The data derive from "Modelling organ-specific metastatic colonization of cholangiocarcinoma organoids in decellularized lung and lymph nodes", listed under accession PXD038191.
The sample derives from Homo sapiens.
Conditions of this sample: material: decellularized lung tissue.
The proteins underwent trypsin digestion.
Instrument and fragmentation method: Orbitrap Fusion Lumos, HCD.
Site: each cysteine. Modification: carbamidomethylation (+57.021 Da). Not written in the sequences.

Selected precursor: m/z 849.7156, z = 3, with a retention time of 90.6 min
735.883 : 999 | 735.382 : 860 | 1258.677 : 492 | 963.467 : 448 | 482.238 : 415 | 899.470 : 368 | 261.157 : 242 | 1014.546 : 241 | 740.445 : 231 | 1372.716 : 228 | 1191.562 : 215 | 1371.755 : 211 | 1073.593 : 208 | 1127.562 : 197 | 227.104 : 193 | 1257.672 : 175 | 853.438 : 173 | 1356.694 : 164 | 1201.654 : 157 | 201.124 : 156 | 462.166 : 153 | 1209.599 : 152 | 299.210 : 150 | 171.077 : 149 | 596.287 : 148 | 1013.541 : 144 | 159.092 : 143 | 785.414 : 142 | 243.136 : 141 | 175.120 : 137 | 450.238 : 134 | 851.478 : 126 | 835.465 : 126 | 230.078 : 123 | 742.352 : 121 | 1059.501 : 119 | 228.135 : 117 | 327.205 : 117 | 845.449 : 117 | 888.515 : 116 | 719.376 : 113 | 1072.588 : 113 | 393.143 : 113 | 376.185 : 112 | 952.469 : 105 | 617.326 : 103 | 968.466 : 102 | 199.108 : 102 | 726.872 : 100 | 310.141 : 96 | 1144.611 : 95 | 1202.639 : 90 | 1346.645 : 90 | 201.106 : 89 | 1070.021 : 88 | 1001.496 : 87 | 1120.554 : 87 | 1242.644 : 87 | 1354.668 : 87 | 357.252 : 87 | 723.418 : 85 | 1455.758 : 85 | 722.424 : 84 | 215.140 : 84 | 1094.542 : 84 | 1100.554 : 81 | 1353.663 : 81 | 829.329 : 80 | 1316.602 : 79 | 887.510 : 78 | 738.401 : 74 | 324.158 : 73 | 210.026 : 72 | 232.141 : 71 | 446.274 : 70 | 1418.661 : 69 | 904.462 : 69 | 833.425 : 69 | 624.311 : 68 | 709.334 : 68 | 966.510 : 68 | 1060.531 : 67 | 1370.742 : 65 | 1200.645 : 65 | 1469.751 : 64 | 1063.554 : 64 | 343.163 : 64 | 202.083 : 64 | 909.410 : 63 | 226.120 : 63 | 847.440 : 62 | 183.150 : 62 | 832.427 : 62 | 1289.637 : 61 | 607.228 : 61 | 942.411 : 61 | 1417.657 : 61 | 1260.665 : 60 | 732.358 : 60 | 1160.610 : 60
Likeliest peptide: NDYSYWLSTPEPMPM[Oxidation]SM[Oxidation]QPLK [strong]
Mods: oxidation on M15 and oxidation on M17
Formula: C113H167N25O36S3
Theoretical neutral mass: 2546.1168 Da
Error: +3.2 ppm
Matched intensity: 23%
From protein: Collagen alpha-5(IV) chain (COL4A5, P29400)
Residues: 1533-1553
Taxon: Homo sapiens
Annotation:
y3+: 357.252
y6+: 719.376
y8+: 963.467
y8++: 482.238
y10+: 1191.562
y10++: 596.287
y12+: 1417.657
y12++: 709.334
b2+: 230.078
b3+: 393.143
b6+: 829.329
b7+: 942.411
y8-CH4SO+: 899.470
y8-CH4SO++: 450.238
y10-CH4SO+: 1127.562
y12-CH4SO+: 1353.663
b4-H2O+: 462.166
a2+: 202.083
imm. W: 159.092
y12-CH4SO+ M+1: 1354.668
y12+ M+1: 1418.661